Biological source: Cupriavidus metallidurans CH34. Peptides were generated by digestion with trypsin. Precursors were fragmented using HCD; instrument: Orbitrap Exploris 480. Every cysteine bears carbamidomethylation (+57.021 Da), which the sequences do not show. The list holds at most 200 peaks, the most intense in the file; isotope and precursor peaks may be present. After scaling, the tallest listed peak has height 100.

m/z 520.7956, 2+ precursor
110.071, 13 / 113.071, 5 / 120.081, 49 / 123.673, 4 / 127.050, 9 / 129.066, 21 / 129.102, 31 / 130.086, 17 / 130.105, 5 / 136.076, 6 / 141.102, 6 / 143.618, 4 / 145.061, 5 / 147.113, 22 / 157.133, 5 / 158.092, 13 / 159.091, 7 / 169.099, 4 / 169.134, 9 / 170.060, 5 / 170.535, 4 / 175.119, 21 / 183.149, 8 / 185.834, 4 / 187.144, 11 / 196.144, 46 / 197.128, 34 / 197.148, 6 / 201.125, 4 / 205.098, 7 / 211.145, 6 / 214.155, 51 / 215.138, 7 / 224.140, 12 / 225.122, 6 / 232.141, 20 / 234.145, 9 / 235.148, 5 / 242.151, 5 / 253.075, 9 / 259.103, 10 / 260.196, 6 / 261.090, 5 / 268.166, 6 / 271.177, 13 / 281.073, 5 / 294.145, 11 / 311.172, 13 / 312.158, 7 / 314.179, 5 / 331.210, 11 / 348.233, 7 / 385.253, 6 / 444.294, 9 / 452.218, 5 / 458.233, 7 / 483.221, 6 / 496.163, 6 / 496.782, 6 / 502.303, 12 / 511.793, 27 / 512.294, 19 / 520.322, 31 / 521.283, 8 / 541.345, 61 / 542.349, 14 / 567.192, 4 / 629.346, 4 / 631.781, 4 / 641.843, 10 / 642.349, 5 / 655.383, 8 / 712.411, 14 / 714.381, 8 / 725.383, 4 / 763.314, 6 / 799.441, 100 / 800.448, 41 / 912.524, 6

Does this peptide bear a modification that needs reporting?
None.

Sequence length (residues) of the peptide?
The peptide has 10 residues.

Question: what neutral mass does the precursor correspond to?
The m/z less the proton mass (1.00728), all multiplied by 2, is 1039.577 Da.

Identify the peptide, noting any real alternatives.
QISGNPLVGR (99%)

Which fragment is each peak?
127.050 = int. SG-H2O, 145.061 = int. SG, 158.092 = y1-NH3, 175.119 = y1, 183.149 = int. PL-CO, 201.125 = int. IS, 211.145 = int. PL, 214.155 = a2, 224.140 = b2-H2O, 225.122 = b2-NH3, 232.141 = y2, 242.151 = b2, 259.103 = int. SGN, 271.177 = y5++, 311.172 = b3-H2O, 312.158 = b3-NH3, 314.179 = y3-NH3, 331.210 = y3, 444.294 = y4, 483.221 = b5-NH3, 511.793 = parent-H2O++, 512.294 = parent-H2O++ isotope, 541.345 = y5, 542.349 = y5 isotope, 655.383 = y6, 712.411 = y7, 799.441 = y8, 800.448 = y8 isotope, 912.524 = y9

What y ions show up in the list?
y1, y2, y3, y4, y5, y6, y7, y8 and y9.

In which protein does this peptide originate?
Cytochrome c553 (Rmet_0988, Q1LPQ2), residues 75 to 84.